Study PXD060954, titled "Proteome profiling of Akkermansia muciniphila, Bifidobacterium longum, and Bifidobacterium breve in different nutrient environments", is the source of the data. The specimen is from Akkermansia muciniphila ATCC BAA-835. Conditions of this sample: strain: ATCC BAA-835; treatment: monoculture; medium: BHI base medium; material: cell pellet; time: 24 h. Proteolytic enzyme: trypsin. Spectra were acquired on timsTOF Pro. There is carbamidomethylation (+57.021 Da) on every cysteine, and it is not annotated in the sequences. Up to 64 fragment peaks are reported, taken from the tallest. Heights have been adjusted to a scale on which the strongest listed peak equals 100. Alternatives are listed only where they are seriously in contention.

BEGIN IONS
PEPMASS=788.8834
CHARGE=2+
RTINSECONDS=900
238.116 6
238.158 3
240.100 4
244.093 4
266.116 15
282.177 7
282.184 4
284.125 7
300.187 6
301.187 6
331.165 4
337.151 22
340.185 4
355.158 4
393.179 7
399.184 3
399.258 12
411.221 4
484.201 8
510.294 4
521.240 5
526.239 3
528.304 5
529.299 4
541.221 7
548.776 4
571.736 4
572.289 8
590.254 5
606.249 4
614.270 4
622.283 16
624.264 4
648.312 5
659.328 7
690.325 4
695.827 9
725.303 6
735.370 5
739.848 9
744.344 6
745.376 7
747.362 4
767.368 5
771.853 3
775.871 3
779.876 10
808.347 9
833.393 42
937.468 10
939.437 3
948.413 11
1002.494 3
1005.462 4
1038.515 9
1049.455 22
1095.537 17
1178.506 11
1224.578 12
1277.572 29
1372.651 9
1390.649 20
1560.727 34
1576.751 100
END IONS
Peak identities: {"572.289": "y4", "659.328": "y5", "833.393": "y7", "948.413": "y8", "1049.455": "y9", "1178.506": "y10", "1277.572": "y11", "1390.649": "y12", "695.827": "y12++", "300.187": "b3", "399.258": "b4", "528.304": "b5", "1005.462": "b10", "1372.651": "y12-H2O", "282.184": "b3-H2O", "510.294": "b5-H2O", "779.876": "parent-H2O++", "1576.751": "parent"}
Match: VSIVETDSSSPHYR
Match probability: 99%
Elemental formula: C67H105N19O25; Precursor mass error: -0.4 ppm; Backbone bonds with an ion: 8 of 13; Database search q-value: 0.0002; Source protein: Agmatine deiminase (Amuc_0117, B2ULR8); Protein positions: 226-239; Protein's organism: Akkermansia muciniphila; Residues whose order the peaks leave open: V1-S2, P11-R14